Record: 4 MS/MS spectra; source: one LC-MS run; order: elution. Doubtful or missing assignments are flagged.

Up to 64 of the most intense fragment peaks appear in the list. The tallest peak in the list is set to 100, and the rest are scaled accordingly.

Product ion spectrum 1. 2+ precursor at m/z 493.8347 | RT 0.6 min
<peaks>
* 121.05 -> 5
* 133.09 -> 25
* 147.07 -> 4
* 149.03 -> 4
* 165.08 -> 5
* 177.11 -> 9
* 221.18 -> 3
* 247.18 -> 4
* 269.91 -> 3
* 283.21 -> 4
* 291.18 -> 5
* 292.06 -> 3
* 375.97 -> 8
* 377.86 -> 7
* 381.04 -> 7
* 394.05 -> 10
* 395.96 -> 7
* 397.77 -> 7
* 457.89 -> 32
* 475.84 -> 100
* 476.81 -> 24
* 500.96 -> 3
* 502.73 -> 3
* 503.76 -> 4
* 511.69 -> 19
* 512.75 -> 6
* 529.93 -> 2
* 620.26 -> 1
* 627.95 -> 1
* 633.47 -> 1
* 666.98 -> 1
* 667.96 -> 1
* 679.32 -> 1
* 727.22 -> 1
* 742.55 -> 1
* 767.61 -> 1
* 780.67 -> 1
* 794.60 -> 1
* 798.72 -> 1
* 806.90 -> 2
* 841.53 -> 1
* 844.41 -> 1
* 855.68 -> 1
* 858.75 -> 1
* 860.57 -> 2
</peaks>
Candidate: unknown

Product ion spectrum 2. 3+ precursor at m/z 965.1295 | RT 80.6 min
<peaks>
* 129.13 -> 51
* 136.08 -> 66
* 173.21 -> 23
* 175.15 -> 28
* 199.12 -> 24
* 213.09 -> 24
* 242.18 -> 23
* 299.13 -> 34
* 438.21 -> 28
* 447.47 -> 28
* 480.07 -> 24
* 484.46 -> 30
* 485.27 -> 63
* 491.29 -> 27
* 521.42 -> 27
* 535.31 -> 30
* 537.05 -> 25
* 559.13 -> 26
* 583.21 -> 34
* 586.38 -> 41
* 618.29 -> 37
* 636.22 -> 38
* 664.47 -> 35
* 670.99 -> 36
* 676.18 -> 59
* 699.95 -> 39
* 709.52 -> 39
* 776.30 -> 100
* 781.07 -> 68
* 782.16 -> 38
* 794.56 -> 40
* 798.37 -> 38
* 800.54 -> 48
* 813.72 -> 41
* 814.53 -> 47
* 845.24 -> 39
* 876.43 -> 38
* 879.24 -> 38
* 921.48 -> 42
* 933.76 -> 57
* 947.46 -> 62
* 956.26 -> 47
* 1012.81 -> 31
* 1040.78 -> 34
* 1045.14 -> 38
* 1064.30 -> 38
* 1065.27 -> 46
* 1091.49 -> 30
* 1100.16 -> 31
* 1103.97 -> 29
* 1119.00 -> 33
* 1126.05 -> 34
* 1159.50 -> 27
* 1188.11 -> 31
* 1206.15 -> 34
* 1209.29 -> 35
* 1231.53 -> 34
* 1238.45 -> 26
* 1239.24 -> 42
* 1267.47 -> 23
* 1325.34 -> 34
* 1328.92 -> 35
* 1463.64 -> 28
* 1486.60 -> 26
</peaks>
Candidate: unidentified

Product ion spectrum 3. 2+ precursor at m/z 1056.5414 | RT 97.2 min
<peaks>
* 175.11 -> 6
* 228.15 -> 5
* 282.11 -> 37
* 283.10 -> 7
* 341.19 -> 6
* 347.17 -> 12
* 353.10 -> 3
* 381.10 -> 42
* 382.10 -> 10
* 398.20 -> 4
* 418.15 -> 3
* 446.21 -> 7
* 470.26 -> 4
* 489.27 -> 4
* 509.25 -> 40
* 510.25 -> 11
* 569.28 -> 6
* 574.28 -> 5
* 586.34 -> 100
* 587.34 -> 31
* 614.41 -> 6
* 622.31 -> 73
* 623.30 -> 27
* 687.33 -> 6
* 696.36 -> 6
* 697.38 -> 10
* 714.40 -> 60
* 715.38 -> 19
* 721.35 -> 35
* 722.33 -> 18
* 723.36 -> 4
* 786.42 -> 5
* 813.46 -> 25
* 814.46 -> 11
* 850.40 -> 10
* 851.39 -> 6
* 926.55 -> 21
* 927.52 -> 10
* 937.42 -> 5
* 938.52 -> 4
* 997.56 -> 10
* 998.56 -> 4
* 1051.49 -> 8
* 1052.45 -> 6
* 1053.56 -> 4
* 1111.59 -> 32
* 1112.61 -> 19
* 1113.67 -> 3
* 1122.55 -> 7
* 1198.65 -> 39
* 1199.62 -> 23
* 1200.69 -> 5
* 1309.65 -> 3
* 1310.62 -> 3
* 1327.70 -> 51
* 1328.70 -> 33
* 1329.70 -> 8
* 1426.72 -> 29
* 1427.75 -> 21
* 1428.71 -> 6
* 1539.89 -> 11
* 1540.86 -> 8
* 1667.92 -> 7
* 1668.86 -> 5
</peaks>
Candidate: unidentified

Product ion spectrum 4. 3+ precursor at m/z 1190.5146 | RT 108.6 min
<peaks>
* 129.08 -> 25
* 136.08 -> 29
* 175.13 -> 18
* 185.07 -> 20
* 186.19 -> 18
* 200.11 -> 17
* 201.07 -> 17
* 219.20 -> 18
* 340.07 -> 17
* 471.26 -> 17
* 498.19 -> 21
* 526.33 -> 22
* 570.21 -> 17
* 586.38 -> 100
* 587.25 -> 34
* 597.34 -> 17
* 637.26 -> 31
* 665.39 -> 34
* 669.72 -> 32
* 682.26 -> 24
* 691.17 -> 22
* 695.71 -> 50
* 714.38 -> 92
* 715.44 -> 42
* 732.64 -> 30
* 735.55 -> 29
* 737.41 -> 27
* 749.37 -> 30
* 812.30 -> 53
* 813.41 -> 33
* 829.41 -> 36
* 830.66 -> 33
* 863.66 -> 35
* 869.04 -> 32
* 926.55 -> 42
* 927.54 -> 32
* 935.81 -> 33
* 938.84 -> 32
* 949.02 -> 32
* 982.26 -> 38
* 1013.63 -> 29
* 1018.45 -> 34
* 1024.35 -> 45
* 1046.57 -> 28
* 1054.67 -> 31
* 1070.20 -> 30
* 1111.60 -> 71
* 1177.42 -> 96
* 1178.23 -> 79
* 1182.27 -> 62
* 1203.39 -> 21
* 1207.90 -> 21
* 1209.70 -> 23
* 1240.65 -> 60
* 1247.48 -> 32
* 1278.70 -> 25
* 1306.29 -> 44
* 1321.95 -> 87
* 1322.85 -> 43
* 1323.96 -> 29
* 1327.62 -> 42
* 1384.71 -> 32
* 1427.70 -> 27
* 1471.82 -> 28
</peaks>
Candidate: not identified

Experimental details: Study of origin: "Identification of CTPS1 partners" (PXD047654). Sampled organism(s): Homo sapiens. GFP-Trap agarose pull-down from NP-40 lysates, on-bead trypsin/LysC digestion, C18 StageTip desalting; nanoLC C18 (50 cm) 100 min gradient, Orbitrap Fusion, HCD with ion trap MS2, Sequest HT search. Experimental condition: strain: HEK293T; material: cells; extract: GFP-Trap immunoprecipitate, on-bead tryptic digest. Proteins were cut into peptides with trypsin. Recorded with HCD fragmentation (instrument: Orbitrap Fusion). Low-resolution MS/MS; allow 0.5 m/z on fragment masses.